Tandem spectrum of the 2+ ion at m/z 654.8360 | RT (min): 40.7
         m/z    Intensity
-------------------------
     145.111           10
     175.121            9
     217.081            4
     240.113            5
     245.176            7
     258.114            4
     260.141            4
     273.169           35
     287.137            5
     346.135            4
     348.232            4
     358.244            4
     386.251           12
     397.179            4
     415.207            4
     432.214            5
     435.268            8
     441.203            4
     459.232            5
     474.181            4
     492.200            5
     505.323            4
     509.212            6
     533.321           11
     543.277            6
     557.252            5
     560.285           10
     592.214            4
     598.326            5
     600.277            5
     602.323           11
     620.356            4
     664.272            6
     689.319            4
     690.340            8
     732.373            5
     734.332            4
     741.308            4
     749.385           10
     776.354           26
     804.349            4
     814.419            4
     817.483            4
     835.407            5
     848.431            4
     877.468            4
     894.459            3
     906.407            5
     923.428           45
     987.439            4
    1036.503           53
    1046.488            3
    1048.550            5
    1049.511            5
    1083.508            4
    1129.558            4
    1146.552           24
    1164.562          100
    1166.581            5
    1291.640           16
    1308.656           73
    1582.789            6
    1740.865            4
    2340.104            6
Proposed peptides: {"[iTRAQ4plex]-QIFSEQQER": "99%"}
Modifications: an iTRAQ 4-plex tag on the N-terminus | Chemical formula: C53[13C]3H89N16[15N]O19 | Calculated mass: 1307.6592 Da | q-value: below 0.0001 | Measured neutral mass: 1307.657 Da | Order taken from the database: Q7-E8
Explained peaks:
175.121 → y1
432.214 → y3
560.285 → y4
689.319 → y5
776.354 → y6
923.428 → y7
1036.503 → y8
273.169 → b1
386.251 → b2
533.321 → b3
620.356 → b4
749.385 → b5
877.468 → b6
287.137 → y2-NH3
906.407 → y7-NH3
732.373 → b5-NH3
245.176 → a1
505.323 → a3

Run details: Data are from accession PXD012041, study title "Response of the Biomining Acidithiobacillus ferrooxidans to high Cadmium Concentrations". Organism: Acidithiobacillus ferrooxidans ATCC 53993. The sample: strain: ATCC 53993; material: cells; itraq mix: control (114), adapted to 100 mM CdSO4 (115), 60 min shock in 75 mM CdSO4 (116). Digestion enzyme: trypsin. Instrument = TripleTOF 5600.